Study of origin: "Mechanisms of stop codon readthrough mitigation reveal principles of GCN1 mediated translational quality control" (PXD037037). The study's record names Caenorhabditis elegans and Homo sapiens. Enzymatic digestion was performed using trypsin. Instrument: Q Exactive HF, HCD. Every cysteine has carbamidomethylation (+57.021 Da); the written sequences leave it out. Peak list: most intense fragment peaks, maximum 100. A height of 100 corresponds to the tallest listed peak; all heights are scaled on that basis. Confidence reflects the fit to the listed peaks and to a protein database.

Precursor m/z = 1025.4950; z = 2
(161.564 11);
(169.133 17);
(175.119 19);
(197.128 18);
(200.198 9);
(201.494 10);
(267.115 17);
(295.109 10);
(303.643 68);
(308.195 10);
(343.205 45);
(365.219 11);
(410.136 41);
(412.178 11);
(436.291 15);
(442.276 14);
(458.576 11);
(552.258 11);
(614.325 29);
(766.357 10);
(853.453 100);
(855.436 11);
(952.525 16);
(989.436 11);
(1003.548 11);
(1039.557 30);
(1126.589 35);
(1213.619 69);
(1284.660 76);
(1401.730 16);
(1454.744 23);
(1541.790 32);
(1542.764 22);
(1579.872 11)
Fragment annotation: y1 +R at 175.119, y3 +PA at 343.205, y4 +V at 442.276, y8 at 853.453, y9 +V at 952.525, y10 +S at 1039.557, y11 +S at 1126.589, y12 +S at 1213.619, y13 +A at 1284.660, y15 +GL at 1454.744, y16 +S at 1541.790, b2 +YM at 295.109, b3 +D at 410.136, b7 at 766.357, a2 at 267.115, VP-CO internal at 169.133, VP internal at 197.128
Leading candidate: YMDVSGLASSSVPANEVPAR
Assignment confidence: 0.99
Formula: C87H140N24O31S
Calculated monoisotopic mass: 2048.9837 Da
Cleavages seen: 13 of 19
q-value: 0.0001
From protein: Homeobox protein Hox-D13 (HOXD13, P35453)
Protein's organism: Homo sapiens
Precursor neutral mass: 2048.975 Da